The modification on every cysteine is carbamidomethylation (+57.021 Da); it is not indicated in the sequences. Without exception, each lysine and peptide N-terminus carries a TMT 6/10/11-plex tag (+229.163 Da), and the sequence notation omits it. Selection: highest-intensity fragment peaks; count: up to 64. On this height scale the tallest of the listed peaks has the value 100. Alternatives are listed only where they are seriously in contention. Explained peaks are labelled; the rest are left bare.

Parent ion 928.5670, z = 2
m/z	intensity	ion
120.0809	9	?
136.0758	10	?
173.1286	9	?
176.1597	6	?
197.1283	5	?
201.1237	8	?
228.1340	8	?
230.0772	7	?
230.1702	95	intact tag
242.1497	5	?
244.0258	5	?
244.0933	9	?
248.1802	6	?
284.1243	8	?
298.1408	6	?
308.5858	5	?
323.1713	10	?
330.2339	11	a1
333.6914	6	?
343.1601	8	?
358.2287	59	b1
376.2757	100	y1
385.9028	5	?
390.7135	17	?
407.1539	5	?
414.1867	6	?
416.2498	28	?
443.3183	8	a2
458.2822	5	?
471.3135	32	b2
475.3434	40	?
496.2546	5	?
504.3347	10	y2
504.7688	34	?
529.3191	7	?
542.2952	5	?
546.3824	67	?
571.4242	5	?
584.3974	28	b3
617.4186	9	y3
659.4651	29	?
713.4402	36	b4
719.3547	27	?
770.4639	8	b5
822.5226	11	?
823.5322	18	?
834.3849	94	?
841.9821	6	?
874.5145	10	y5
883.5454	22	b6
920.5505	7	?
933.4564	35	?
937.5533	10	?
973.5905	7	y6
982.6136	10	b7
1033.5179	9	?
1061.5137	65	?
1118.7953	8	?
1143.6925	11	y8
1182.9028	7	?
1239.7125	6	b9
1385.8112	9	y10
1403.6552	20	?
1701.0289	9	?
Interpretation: QLLEGLVQELQK
Estimated probability: 0.99
Calculated mass: 1855.1184 Da
Error: +0.5 ppm
Share of listed intensity explained: 40%
Termini: one end was not made by the enzyme
Residues whose order the peaks leave open: Q8-E9

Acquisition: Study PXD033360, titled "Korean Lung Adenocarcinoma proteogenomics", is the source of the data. Sampled organism(s): Homo sapiens. Sample details: material: lung tissue; clinical group: never-smoker lung adenocarcinoma without EGFR or ALK alteration; extract: tryptic peptides, high-pH reversed-phase fraction, global proteome; fraction: 12. Proteins were cut into peptides with trypsin. Acquisition details: instrument Q Exactive, fragmentation HCD.